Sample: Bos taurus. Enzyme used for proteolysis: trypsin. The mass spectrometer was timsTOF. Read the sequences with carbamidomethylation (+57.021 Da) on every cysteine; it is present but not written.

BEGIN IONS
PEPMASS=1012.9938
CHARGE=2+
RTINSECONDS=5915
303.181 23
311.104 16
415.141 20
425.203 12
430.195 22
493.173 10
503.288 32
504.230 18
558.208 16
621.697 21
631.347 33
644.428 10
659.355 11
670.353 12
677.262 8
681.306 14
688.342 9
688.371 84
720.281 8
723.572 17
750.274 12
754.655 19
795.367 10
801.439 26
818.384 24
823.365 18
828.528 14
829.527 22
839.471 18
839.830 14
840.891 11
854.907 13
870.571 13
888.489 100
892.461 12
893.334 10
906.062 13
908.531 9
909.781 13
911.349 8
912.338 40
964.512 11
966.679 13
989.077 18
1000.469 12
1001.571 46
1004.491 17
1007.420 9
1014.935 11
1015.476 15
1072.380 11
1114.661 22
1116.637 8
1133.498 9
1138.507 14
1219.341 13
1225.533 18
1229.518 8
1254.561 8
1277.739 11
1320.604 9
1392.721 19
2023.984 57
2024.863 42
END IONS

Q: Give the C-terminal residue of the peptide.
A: Arginine (R)

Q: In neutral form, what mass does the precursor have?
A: 2023.973 Da, which is the difference m/z − 1.00728 multiplied by 2.

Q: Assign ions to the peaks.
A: y2 303.181; y4 503.288; y5 631.347; y6 688.371; y8 888.489; y9 1001.571; y10 1114.661; y11 1277.739; y12 1392.721; b8 911.349; y6-H2O 670.353; b8-H2O 893.334; parent-NH3 2+ 1004.491

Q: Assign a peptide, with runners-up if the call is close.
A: SDADMLDYLLSLGQISQR
Estimated confidence: secure

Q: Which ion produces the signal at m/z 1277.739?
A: The peak at m/z 1277.739 belongs to y11, i.e. the last 11 residues (YLLSLGQISQR), charge 1+.

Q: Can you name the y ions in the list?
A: y2, y4, y5, y6, y8, y9, y10, y11 and y12.